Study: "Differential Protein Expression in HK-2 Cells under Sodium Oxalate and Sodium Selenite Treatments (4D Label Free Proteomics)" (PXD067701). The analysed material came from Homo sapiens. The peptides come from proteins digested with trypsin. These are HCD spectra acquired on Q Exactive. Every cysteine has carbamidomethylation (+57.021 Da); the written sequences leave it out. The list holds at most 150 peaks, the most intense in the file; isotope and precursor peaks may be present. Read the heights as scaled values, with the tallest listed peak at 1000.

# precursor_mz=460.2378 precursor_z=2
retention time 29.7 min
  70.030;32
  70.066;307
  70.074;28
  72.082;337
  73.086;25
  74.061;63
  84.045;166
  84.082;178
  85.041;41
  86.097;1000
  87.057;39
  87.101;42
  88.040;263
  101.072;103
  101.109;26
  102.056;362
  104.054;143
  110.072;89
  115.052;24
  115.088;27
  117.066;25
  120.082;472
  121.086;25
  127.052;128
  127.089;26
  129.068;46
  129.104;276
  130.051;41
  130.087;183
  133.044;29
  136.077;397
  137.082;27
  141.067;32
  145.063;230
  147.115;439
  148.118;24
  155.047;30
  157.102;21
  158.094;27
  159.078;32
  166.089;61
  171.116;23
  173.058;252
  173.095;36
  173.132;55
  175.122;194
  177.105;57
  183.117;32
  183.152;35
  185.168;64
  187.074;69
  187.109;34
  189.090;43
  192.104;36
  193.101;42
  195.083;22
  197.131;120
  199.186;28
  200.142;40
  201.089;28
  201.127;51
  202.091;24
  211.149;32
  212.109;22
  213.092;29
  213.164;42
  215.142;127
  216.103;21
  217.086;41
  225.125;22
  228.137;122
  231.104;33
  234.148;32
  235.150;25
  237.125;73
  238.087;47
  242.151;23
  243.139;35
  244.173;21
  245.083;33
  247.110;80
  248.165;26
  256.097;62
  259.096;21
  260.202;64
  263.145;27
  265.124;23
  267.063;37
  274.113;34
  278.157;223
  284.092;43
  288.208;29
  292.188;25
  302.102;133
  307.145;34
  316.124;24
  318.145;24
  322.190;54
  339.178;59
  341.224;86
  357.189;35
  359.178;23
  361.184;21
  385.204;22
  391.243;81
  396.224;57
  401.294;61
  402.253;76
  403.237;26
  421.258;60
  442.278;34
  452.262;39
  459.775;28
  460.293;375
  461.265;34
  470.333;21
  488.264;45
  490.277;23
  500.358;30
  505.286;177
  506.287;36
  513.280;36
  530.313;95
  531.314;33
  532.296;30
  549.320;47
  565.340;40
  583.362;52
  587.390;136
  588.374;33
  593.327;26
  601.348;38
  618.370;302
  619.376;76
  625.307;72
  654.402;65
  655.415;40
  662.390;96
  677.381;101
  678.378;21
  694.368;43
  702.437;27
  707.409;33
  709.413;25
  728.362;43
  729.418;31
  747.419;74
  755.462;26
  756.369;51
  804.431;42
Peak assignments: {"147.115": "y1 +K", "278.157": "y2 +M", "391.243": "y3 +L", "505.286": "y4 +N", "618.370": "y5 +L", "747.419": "y6 +E", "804.431": "y7 +G", "173.058": "b2 +DG", "302.102": "b3 +E", "129.104": "y1-H2O", "130.087": "y1-NH3", "488.264": "y4-NH3", "601.348": "y5-NH3", "729.418": "y6-H2O", "155.047": "b2-H2O", "284.092": "b3-H2O", "88.040": "a1", "145.063": "a2", "341.224": "internal LNL", "359.178": "internal NLM", "84.045": "imm. E-H2O", "84.082": "imm. K-NH3", "86.097": "imm. L/I", "87.057": "imm. N", "101.109": "imm. K", "102.056": "imm. E", "104.054": "imm. M", "87.101": "imm. L/I isotope", "148.118": "y1 isotope", "506.287": "y4 isotope", "619.376": "y5 isotope"}
Peptide: DGELNLMK
Confidence: 99%
Mods: none
Chemical formula: C38H66N10O14S
Theoretical neutral mass: 918.4481 Da
Protein match: FACT complex subunit SPT16 (SUPT16H, Q9Y5B9)
Location: 177-184
Protein's organism: Homo sapiens
Observed mass: 918.461 Da